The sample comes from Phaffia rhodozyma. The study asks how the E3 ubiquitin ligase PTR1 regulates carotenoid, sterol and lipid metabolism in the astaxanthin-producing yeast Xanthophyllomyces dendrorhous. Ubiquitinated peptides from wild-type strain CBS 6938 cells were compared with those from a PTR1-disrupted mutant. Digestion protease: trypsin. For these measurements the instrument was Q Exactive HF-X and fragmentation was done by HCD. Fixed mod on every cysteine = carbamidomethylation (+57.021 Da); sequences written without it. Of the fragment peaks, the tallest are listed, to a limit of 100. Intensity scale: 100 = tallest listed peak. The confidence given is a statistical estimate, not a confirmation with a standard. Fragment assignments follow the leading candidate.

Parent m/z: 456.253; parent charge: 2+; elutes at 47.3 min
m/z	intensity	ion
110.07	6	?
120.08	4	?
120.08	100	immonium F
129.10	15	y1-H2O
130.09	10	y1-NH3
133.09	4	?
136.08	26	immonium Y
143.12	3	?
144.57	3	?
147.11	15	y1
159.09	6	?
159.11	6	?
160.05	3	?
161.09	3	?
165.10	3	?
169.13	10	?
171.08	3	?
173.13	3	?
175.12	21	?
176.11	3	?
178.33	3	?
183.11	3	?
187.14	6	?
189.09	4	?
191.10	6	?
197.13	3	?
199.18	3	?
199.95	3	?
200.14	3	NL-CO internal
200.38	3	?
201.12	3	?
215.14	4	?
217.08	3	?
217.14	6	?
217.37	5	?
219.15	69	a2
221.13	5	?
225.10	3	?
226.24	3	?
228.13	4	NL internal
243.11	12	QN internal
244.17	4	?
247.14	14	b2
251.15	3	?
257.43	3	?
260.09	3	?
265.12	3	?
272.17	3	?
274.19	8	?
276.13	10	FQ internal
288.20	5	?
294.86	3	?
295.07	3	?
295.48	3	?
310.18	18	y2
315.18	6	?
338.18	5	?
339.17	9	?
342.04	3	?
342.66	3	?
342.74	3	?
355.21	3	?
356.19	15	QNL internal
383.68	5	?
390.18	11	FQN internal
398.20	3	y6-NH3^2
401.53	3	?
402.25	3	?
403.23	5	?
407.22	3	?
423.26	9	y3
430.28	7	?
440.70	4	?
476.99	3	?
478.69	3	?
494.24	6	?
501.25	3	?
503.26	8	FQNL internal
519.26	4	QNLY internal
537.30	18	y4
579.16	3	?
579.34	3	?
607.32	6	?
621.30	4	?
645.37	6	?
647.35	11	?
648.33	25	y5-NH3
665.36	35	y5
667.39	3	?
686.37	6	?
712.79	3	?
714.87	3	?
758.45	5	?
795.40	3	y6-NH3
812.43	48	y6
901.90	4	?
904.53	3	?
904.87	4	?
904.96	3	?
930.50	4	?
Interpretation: VFQNLYK (confidence 99%)
Mods: none
Elemental formula: C44H66N10O11
Share of listed intensity explained: 59%
Bond coverage: 6 of 6
Protein: Succinate--CoA ligase [ADP-forming] subunit beta, mitochondrial (A0A0F7SWJ9)
Residues the ladder does not order: none